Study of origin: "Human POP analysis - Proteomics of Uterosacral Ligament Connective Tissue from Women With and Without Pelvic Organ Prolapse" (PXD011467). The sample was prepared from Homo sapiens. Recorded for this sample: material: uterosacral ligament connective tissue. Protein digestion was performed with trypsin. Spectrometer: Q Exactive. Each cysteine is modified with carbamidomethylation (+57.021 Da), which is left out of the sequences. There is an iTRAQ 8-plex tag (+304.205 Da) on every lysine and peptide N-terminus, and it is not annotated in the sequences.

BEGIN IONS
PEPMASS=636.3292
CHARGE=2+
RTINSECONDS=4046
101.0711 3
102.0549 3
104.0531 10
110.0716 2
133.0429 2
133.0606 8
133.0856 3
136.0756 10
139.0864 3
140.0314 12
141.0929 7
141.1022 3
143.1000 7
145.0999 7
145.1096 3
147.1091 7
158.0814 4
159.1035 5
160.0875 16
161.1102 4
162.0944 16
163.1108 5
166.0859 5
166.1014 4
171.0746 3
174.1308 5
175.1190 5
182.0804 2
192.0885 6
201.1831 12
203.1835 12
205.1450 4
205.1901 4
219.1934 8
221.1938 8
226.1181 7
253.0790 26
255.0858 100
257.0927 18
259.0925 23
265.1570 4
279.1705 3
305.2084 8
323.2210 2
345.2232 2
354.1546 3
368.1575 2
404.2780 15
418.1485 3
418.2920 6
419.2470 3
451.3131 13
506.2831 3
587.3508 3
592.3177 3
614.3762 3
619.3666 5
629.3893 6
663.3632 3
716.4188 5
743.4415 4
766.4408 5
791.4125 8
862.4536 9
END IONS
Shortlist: {"GTEAAGAMFL": "60%"}
Ion assignments:
* 279.1705 = y2
* 592.3177 = b3
* 663.3632 = b4
* 791.4125 = b6
* 862.4536 = b7
* 102.0549 = immonium E
* 104.0531 = immonium M